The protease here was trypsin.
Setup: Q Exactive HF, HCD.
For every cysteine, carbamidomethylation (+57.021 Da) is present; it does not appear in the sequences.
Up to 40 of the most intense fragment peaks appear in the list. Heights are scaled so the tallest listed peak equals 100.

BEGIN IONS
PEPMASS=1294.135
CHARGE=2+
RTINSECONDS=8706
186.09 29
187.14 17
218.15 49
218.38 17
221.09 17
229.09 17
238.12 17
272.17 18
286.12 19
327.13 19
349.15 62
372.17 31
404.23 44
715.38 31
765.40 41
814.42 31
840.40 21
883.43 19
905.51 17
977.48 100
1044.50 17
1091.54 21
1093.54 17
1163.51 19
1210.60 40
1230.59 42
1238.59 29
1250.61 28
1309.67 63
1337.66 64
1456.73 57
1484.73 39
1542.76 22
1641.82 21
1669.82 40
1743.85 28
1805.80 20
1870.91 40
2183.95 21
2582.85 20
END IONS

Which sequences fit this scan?
- YGQIFRPDNFVFGQTGAGNNWAK, probability 99%

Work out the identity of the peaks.
186.09 is internal GQ, 218.15 is y2, 221.09 is b2, 229.09 is internal NN, 286.12 is internal GNN, 349.15 is b3, 372.17 is internal NWA, 404.23 is y3, 765.40 is b6, 977.48 is b8, 1091.54 is b9, 1210.60 is a10, 1238.59 is b10, 1309.67 is a11, 1337.66 is b11, 1456.73 is a12, 1484.73 is b12, 1641.82 is a14, 1669.82 is b14

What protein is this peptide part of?
Tubulin beta-1/beta-2 chain (TUBB1, P04690), residues 81 to 103.

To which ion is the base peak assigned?
Ion: b8. m/z: 977.48. Corresponds to the first 8 residues (YGQIFRPD), charge 1+.